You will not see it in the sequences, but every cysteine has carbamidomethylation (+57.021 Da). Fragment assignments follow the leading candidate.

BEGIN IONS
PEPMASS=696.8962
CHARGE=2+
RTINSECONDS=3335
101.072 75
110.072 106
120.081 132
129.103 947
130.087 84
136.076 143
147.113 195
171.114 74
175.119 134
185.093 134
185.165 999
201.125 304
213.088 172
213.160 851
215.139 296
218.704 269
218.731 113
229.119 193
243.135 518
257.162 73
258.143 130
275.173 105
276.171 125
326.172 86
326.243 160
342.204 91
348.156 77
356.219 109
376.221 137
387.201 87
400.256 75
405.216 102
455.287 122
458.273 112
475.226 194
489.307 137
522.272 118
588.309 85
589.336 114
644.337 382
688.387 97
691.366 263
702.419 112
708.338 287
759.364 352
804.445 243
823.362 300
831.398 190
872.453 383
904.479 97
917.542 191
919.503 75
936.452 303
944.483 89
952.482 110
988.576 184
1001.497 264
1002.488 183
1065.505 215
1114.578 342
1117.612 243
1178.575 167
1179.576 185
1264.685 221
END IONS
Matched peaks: y1 +K (147.113), y2 +Q (275.173), y3 +T (376.221), y4 +L (489.307), y6 +SD (691.366), y7 +I (804.445), y8 +L (917.542), y9 +A (988.576), y10 +E (1117.612), y11 +F (1264.685), b2 +KF (276.171), b3 +E (405.216), b5 +AL (589.336), b6 +I (702.419), b8 +SD (904.479), y1-H2O (129.103), y1-NH3 (130.087), y2-H2O (257.162), y2-NH3 (258.143), b3-H2O (387.201), prec-NH3^2+ (688.387), int(FEA) (348.156), immonium Q (101.072), immonium F (120.081)
Candidate: KFEALISDLTQK, 90%
Modifications: none | Chemical formula: C63H105N15O20 | Monoisotopic mass: 1391.7660 Da | Error: +8.5 ppm | Explained intensity: 31% | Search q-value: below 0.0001 | Measured neutral mass: 1391.778 Da
Likely co-fragmented peptide: LVLELDGETVM(+15.99)R [z=2] - y1 (175.119), b2 (213.160), b3 (326.243), b4 (455.287), y4 (522.272), y6 (708.338), y7 (823.362), y8 (936.452), y10 (1178.575)

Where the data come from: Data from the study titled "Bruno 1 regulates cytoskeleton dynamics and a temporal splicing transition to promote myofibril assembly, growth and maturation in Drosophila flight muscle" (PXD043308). The biological material was derived from Drosophila melanogaster. Sample details: material: flight muscle. The protease used was trypsin. Acquired on Q Exactive HF with HCD.